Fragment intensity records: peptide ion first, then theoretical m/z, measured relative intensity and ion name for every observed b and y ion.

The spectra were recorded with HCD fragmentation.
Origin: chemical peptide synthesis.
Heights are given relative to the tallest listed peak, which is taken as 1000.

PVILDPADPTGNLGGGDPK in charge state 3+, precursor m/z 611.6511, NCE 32
147.113,574[y1] 180.100,60[y3^2+] 197.128,502[b2] 237.121,70[y5^2+] 244.166,1000[y2]
310.213,275[b3] 423.297,55[b4] 473.235,66[y5] 506.757,21[y11^2+] 530.257,435[y6]
538.324,444[b5] 643.341,77[y7] 648.315,54[y14^2+] 705.828,56[y15^2+] 706.413,66[b7]
757.384,102[y8] 762.370,34[y16^2+] 814.405,79[y9] 821.440,145[b8] 868.447,120[y18^2+]
915.453,92[y10] 1012.506,115[y11] 1076.562,23[b11] 1190.605,94[b12]

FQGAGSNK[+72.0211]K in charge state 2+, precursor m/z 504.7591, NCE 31
147.113,62[y1] 274.656,2[y4^2+] 276.134,329[b2] 303.166,9[y5^2+] 333.156,112[b3]
338.685,11[y6^2+] 347.229,98[y2] 367.196,4[y7^2+] 404.193,31[b4] 431.225,36[y8^2+]
461.214,3[b5] 461.272,69[y3] 548.246,5[b6] 548.304,51[y4] 605.325,252[y5]
662.289,1[b7] 676.362,104[y6] 733.384,1000[y7] 861.442,26[y8] 862.405,1[b8]

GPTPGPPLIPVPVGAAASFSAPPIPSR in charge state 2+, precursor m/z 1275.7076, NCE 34
155.081,86[b2] 175.119,386[y1] 256.129,56[b3] 353.182,37[b4] 359.204,59[y3]
666.393,224[y6] 717.393,37[b8] 737.430,31[y7] 824.462,42[y8] 830.477,123[b9]
971.531,35[y9] 1058.563,27[y10] 1071.109,100[y22^2+] 1129.600,28[y11] 1200.637,43[y12]
1247.197,23[y26^2+] 1271.674,37[y13] 1328.696,104[y14] 1524.817,364[y16] 1623.885,37[y17]
1720.938,1000[y18] 1726.953,112[b19] 1834.022,88[y19]

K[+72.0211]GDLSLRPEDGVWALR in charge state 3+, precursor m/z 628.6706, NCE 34
175.119,270[y1] 258.145,99[b2] 273.163,12[y4^2+] 288.203,59[y2] 351.208,8[y6^2+]
359.240,37[y3] 373.172,301[b3] 421.740,30[b7^2+] 486.256,24[b4] 521.769,24[y9^2+]
545.319,69[y4] 573.288,8[b5] 599.820,67[y10^2+] 620.812,25[b11^2+] 644.388,13[y5]
656.362,112[y11^2+] 699.878,381[y12^2+] 701.409,231[y6] 756.420,460[y13^2+] 813.934,450[y14^2+]
816.436,56[y7] 842.444,1000[y15^2+] 945.479,10[y8] 1042.532,235[y9] 1240.617,26[b11]
1339.685,30[b12]

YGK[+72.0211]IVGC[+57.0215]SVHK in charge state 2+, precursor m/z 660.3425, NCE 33
147.113,67[y1] 221.092,37[b2] 284.172,257[y2] 383.240,21[y3] 421.208,1000[b3]
470.272,56[y4] 534.292,139[b4] 578.811,25[y10^2+] 687.324,42[y6] 1156.614,40[y10]